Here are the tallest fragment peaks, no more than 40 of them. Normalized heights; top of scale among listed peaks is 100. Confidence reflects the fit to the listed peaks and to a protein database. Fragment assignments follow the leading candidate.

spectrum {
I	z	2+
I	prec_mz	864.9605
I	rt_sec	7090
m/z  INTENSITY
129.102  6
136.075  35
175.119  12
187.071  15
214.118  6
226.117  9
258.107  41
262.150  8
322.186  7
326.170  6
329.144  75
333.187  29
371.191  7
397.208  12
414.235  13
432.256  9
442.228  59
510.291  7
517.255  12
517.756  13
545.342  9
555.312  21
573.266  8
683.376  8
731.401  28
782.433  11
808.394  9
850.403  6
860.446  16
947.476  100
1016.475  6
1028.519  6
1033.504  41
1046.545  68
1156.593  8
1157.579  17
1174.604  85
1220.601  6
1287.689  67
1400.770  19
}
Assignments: 175.12 [y1], 187.07 [b2], 214.12 [int. AAA], 258.11 [b3], 262.15 [y2], 329.14 [b4], 333.19 [y3], 414.24 [a5], 432.26 [y4], 442.23 [b5], 545.34 [y5], 555.31 [b6], 683.38 [b7], 731.40 [y7], 782.43 [b8], 860.45 [y8], 947.48 [y9], 1046.55 [y10], 1156.59 [y11-18], 1157.58 [y11-17], 1174.60 [y11], 1287.69 [y12], 1400.77 [y13]
Interpretation: DAAALLQVSEGELVASR
Estimated probability: 0.99
Modified residues: none
Calculated monoisotopic mass: 1727.9054 Da
Mass error: +0.6 ppm
Cleavages seen: 14 of 16
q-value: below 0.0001
Species: Pseudomonas aeruginosa
Observed mass: 1727.906 Da
Stretches of unproven order: D1-A2, G11-E12

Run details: The sample comes from Pseudomonas aeruginosa PAO1. The sample: strain: PAO1; material: cell lysate; medium: iron-starvation medium. Digestion: trypsin. Instrument | Q Exactive.